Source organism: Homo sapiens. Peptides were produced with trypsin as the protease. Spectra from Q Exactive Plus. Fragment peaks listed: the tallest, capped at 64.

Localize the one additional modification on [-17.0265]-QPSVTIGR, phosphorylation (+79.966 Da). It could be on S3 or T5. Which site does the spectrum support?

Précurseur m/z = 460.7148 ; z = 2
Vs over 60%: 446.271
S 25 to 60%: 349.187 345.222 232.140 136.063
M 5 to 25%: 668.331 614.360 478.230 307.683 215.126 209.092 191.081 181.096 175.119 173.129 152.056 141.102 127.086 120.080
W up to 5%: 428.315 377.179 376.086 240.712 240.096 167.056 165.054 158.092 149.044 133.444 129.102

S3, not T5, is consistent with b3 at 376.086 and y4 at 446.271. S3 is the site: [-17.0265]-QPS[+79.9663]VTIGR.

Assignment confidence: secure, 99%
Ions assigned:
446.271: y4
232.140: y2
345.222: y3
307.683: y6-H3PO4++
191.081: b2-H2O
614.360: y6-H3PO4
175.119: y1
181.096: a2
215.126: y4-NH3++
209.092: b2
478.230: b5-H3PO4
158.092: y1-NH3
376.086: b3
377.179: b4-H3PO4